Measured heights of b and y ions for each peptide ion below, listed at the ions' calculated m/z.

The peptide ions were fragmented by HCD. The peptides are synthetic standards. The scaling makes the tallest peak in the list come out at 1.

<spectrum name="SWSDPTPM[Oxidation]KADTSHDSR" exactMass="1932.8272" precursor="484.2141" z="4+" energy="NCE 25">
<msms>
  <p m_z="817.344" I="0.020" label="y7"/>
  <p m_z="787.349" I="0.010" label="y14++"/>
  <p m_z="729.836" I="0.200" label="y13++"/>
  <p m_z="702.317" I="0.020" label="y6"/>
  <p m_z="681.309" I="0.060" label="y12++"/>
  <p m_z="630.786" I="0.440" label="y11++"/>
  <p m_z="616.272" I="0.020" label="y16+++"/>
  <p m_z="601.269" I="0.020" label="y5"/>
  <p m_z="582.259" I="0.010" label="y10++"/>
  <p m_z="554.246" I="0.840" label="y15+++"/>
  <p m_z="525.235" I="0.130" label="y14+++"/>
  <p m_z="514.237" I="0.030" label="y4"/>
  <p m_z="508.741" I="0.020" label="y9++"/>
  <p m_z="486.893" I="1.000" label="y13+++"/>
  <p m_z="476.178" I="0.040" label="b4"/>
  <p m_z="454.542" I="0.020" label="y12+++"/>
  <p m_z="444.694" I="0.020" label="y8++"/>
  <p m_z="420.859" I="0.120" label="y11+++"/>
  <p m_z="377.178" I="0.030" label="y3"/>
  <p m_z="361.151" I="0.020" label="b3"/>
  <p m_z="351.662" I="0.060" label="y6++"/>
  <p m_z="274.119" I="0.440" label="b2"/>
  <p m_z="262.151" I="0.100" label="y2"/>
  <p m_z="257.622" I="0.020" label="y4++"/>
</msms>
</spectrum>

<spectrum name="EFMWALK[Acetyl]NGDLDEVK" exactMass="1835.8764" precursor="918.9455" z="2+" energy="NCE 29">
<msms>
  <p m_z="1429.732" I="0.320" label="y12"/>
  <p m_z="1243.653" I="0.900" label="y11"/>
  <p m_z="1172.616" I="0.790" label="y10"/>
  <p m_z="1059.532" I="0.830" label="y9"/>
  <p m_z="889.426" I="0.760" label="y8"/>
  <p m_z="775.383" I="0.290" label="y7"/>
  <p m_z="715.370" I="0.090" label="y12++"/>
  <p m_z="665.275" I="0.240" label="b5"/>
  <p m_z="603.335" I="0.220" label="y5"/>
  <p m_z="594.238" I="0.210" label="b4"/>
  <p m_z="490.251" I="0.120" label="y4"/>
  <p m_z="408.159" I="0.420" label="b3"/>
  <p m_z="375.224" I="0.080" label="y3"/>
  <p m_z="277.118" I="1.000" label="b2"/>
  <p m_z="246.181" I="0.330" label="y2"/>
  <p m_z="147.113" I="0.260" label="y1"/>
</msms>
</spectrum>

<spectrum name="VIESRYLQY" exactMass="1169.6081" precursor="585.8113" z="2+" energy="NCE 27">
<msms>
  <p m_z="1071.547" I="0.120" label="y8"/>
  <p m_z="989.541" I="0.200" label="b8"/>
  <p m_z="958.463" I="1.000" label="y7"/>
  <p m_z="861.483" I="0.260" label="b7"/>
  <p m_z="829.420" I="0.180" label="y6"/>
  <p m_z="748.399" I="0.080" label="b6"/>
  <p m_z="742.388" I="0.030" label="y5"/>
  <p m_z="585.336" I="0.070" label="b5"/>
  <p m_z="495.274" I="0.020" label="b8++"/>
  <p m_z="342.202" I="0.020" label="b3"/>
  <p m_z="310.140" I="0.050" label="y2"/>
  <p m_z="213.160" I="0.230" label="b2"/>
  <p m_z="182.081" I="0.150" label="y1"/>
</msms>
</spectrum>

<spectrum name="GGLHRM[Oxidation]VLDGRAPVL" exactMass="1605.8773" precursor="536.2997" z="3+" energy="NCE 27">
<msms>
  <p m_z="840.494" I="0.400" label="y8"/>
  <p m_z="738.399" I="0.900" label="b14++"/>
  <p m_z="727.410" I="1.000" label="y7"/>
  <p m_z="690.382" I="0.500" label="y12++"/>
  <p m_z="640.338" I="0.300" label="b12++"/>
  <p m_z="621.853" I="0.400" label="y11++"/>
  <p m_z="612.383" I="0.400" label="y6"/>
  <p m_z="498.258" I="0.400" label="b9++"/>
  <p m_z="440.745" I="0.600" label="b8++"/>
  <p m_z="384.203" I="1.000" label="b7++"/>
  <p m_z="334.668" I="0.300" label="b6++"/>
  <p m_z="132.102" I="0.500" label="y1"/>
</msms>
</spectrum>

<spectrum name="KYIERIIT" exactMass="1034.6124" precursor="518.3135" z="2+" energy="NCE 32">
<msms>
  <p m_z="907.525" I="0.910" label="y7"/>
  <p m_z="744.461" I="1.000" label="y6"/>
  <p m_z="631.377" I="0.460" label="y5"/>
  <p m_z="534.292" I="0.020" label="b4"/>
  <p m_z="502.335" I="0.230" label="y4"/>
  <p m_z="405.250" I="0.060" label="b3"/>
  <p m_z="292.166" I="0.090" label="b2"/>
</msms>
</spectrum>

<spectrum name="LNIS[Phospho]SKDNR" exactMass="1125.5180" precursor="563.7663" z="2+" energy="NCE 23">
<msms>
  <p m_z="952.414" I="0.030" label="b8"/>
  <p m_z="899.398" I="0.100" label="y7"/>
  <p m_z="838.371" I="0.630" label="b7"/>
  <p m_z="786.314" I="0.180" label="y6"/>
  <p m_z="723.344" I="0.050" label="b6"/>
  <p m_z="619.316" I="0.130" label="y5"/>
  <p m_z="532.284" I="0.050" label="y4"/>
  <p m_z="508.217" I="0.020" label="b4"/>
  <p m_z="507.224" I="0.140" label="y8++"/>
  <p m_z="450.203" I="0.280" label="y7++"/>
  <p m_z="404.189" I="0.080" label="y3"/>
  <p m_z="393.661" I="0.030" label="y6++"/>
  <p m_z="341.218" I="0.060" label="b3"/>
  <p m_z="289.162" I="1.000" label="y2"/>
  <p m_z="228.134" I="0.240" label="b2"/>
  <p m_z="175.119" I="0.040" label="y1"/>
</msms>
</spectrum>

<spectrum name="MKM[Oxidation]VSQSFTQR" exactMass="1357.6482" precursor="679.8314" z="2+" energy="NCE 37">
<msms>
  <p m_z="1099.520" I="0.170" label="y9"/>
  <p m_z="952.485" I="0.710" label="y8"/>
  <p m_z="853.416" I="1.000" label="y7"/>
  <p m_z="766.384" I="0.210" label="y6"/>
  <p m_z="638.326" I="0.300" label="y5"/>
  <p m_z="614.311" I="0.060" label="y10++"/>
  <p m_z="551.294" I="0.100" label="y4"/>
  <p m_z="407.178" I="0.160" label="b3"/>
  <p m_z="404.225" I="0.090" label="y3"/>
  <p m_z="260.143" I="0.360" label="b2"/>
  <p m_z="175.119" I="0.470" label="y1"/>
</msms>
</spectrum>

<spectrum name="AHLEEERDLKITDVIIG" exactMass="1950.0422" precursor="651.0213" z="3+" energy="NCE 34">
<msms>
  <p m_z="1550.781" I="0.010" label="b13"/>
  <p m_z="1334.706" I="0.020" label="b11"/>
  <p m_z="1221.622" I="0.050" label="b10"/>
  <p m_z="1093.527" I="0.110" label="b9"/>
  <p m_z="980.443" I="0.070" label="b8"/>
  <p m_z="881.970" I="0.060" label="b15++"/>
  <p m_z="825.428" I="0.260" label="b14++"/>
  <p m_z="775.894" I="0.260" label="b13++"/>
  <p m_z="718.381" I="0.130" label="b12++"/>
  <p m_z="667.857" I="0.180" label="b11++"/>
  <p m_z="611.315" I="0.170" label="b10++"/>
  <p m_z="580.273" I="0.050" label="b5"/>
  <p m_z="547.267" I="0.040" label="b9++"/>
  <p m_z="490.725" I="0.030" label="b8++"/>
  <p m_z="451.230" I="0.080" label="b4"/>
  <p m_z="433.212" I="0.010" label="b7++"/>
  <p m_z="322.187" I="0.290" label="b3"/>
  <p m_z="209.103" I="1.000" label="b2"/>
  <p m_z="189.123" I="0.430" label="y2"/>
</msms>
</spectrum>

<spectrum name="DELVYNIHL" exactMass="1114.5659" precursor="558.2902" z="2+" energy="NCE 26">
<msms>
  <p m_z="871.504" I="0.440" label="y7"/>
  <p m_z="758.420" I="0.660" label="y6"/>
  <p m_z="659.351" I="1.000" label="y5"/>
  <p m_z="496.288" I="0.120" label="y4"/>
  <p m_z="457.229" I="0.110" label="b4"/>
  <p m_z="436.255" I="0.050" label="y7++"/>
  <p m_z="382.245" I="0.050" label="y3"/>
  <p m_z="379.713" I="0.010" label="y6++"/>
  <p m_z="358.161" I="0.590" label="b3"/>
  <p m_z="269.161" I="0.240" label="y2"/>
  <p m_z="245.077" I="0.880" label="b2"/>
</msms>
</spectrum>

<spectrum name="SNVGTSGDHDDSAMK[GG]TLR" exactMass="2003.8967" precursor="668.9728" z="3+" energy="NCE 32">
<msms>
  <p m_z="1459.659" I="0.020" label="y12"/>
  <p m_z="1402.638" I="0.010" label="y11"/>
  <p m_z="1287.611" I="0.040" label="y10"/>
  <p m_z="1150.552" I="0.210" label="y9"/>
  <p m_z="1085.413" I="0.010" label="b11"/>
  <p m_z="1035.525" I="0.140" label="y8"/>
  <p m_z="959.440" I="0.010" label="y17++"/>
  <p m_z="920.498" I="0.140" label="y7"/>
  <p m_z="902.418" I="0.370" label="y16++"/>
  <p m_z="852.884" I="1.000" label="y15++"/>
  <p m_z="833.466" I="0.070" label="y6"/>
  <p m_z="824.373" I="0.250" label="y14++"/>
  <p m_z="773.849" I="0.370" label="y13++"/>
  <p m_z="762.429" I="0.110" label="y5"/>
  <p m_z="730.333" I="0.140" label="y12++"/>
  <p m_z="701.823" I="0.040" label="y11++"/>
  <p m_z="644.309" I="0.290" label="y10++"/>
  <p m_z="631.389" I="0.100" label="y4"/>
  <p m_z="603.273" I="0.080" label="b7"/>
  <p m_z="459.220" I="0.030" label="b5"/>
  <p m_z="389.251" I="0.110" label="y3"/>
  <p m_z="381.718" I="0.010" label="y5++"/>
  <p m_z="358.172" I="0.010" label="b4"/>
  <p m_z="301.151" I="0.060" label="b3"/>
  <p m_z="288.203" I="0.040" label="y2"/>
  <p m_z="202.082" I="0.780" label="b2"/>
  <p m_z="175.119" I="0.080" label="y1"/>
</msms>
</spectrum>